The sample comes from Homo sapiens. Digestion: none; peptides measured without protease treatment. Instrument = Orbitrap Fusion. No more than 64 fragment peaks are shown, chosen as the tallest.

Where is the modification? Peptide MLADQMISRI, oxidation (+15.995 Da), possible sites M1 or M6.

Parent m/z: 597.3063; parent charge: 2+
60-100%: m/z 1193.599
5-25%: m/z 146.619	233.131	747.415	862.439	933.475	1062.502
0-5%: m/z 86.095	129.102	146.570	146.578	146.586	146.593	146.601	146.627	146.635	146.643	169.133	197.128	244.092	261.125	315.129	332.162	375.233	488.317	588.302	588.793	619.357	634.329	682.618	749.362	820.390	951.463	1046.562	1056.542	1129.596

Ion(s) y6 at 747.415, y7 at 862.439 and y8 at 933.475: match for M1, no match for M6. Answer: M1 (M(ox)LADQMISRI).

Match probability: 0.99
Matched peaks:
375.23  y3
488.32  y4
619.36  y5
747.42  y6
862.44  y7
933.48  y8
1046.56  y9
261.13  b2
332.16  b3
1062.50  b9
197.13  b2-64
233.13  a2
588.30  prec-18^2+
588.79  prec-17^2+
1193.60  prec
315.13  int ADQ
86.10  L/I immonium